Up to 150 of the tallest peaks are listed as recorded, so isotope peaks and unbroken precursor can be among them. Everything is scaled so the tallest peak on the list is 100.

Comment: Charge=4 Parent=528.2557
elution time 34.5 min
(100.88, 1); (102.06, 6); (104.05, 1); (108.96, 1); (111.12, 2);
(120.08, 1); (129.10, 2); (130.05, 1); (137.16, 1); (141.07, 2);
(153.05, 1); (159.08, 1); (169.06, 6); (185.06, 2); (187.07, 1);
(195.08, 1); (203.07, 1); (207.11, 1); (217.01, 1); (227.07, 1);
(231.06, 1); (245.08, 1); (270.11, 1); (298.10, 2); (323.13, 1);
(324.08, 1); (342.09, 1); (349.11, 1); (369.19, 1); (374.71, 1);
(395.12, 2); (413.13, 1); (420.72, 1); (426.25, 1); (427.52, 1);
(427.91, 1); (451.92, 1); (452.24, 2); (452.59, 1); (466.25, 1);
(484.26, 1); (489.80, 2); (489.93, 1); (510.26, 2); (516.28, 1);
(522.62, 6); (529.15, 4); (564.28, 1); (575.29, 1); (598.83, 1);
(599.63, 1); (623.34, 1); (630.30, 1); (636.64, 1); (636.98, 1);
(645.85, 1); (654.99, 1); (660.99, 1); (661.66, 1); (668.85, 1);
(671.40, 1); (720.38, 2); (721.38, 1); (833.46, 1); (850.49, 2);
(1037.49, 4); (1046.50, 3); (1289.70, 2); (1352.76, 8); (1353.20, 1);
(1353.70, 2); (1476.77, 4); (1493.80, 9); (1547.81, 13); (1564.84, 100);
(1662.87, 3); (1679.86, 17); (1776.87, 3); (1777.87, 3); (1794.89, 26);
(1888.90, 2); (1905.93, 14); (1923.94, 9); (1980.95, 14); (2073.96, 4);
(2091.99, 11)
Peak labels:
850.49 → y7
489.80 → y8^2+ +K
598.83 → y10^2+ +SM
1352.76 → y11 +R
489.93 → y12^3+ +D
1564.84 → y13 +P
1679.86 → y14 +D
1794.89 → y15 +D
1923.94 → y16 +E
1980.95 → y17 +G
660.99 → y17^3+
187.07 → b2 +EG
720.38 → y6-NH3
833.46 → y7-NH3
1547.81 → y13-NH3
1776.87 → y15-H2O
1905.93 → y16-H2O
169.06 → b2-H2O
298.10 → b3-H2O
413.13 → b4-H2O
102.06 → a1
159.08 → a2
203.07 → internal-DD-CO
227.07 → internal-ED-H2O
231.06 → internal-DD
245.08 → internal-ED
369.19 → internal-PDR
104.05 → imm M
120.08 → imm F
721.38 → y6-NH3 isotope
1777.87 → y15-H2O isotope
Putative peptide: EGEDDPDRSMKLSFRTRA [very high, 99%]
Mods: none | Error: +1.3 ppm | Bond coverage: 10 of 17 | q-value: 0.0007 | Observed mass: 2108.994 Da

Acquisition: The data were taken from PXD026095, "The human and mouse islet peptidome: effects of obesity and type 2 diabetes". Organisms in this study: Homo sapiens and Mus musculus. Measurement was carried out with no protease digestion. MS/MS acquired on Q Exactive.